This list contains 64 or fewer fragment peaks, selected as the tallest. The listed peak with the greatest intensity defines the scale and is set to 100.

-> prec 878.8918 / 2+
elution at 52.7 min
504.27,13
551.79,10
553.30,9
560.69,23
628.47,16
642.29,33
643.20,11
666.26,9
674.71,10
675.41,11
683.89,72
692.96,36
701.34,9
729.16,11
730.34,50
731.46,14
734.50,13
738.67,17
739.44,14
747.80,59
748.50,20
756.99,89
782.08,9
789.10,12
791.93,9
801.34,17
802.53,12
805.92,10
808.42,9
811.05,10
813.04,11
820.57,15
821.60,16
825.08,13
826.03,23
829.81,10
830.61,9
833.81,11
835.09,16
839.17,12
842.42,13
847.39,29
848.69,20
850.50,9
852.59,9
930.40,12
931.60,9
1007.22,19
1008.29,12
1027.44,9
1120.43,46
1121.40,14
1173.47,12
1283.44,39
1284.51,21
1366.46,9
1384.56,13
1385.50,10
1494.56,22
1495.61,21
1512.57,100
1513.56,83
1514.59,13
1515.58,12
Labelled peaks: 553.30 is b5+, 1007.22 is b9+, 1120.43 is b10+ +L, 1283.44 is b11+ +Y, 642.29 is b11++, 1384.56 is b12+ +T, 692.96 is b12++, 1512.57 is b13+ +Q, 756.99 is b13++, 1366.46 is b12-H2O+, 1494.56 is b13-H2O+, 1008.29 is b9+ 13C, 1121.40 is b10+ 13C, 1284.51 is b11+ 13C, 1385.50 is b12+ 13C, 1495.61 is b13-H2O+ 13C, 1513.56 is b13+ 13C
Hits:
* DNSHVSHTELYTQPE | secure, 99%
Mass error: -0.5 ppm
Cleavages seen: 6 of 14
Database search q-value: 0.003
Source protein: Fructose-bisphosphate aldolase (fba1, P36580)
Organism: Schizosaccharomyces pombe
Residues the ladder does not order: D1-V5, S6-E9, P14-E15

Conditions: Taxon: Schizosaccharomyces pombe OY26. The sample: strain: oy26; material: whole cell lysate; extract: in-gel digest with AspN. Protein digestion was performed with Asp-N. MS2 spectra: CID, acquired on LTQ Orbitrap Elite. Expect fragment mass errors of up to 0.5 m/z.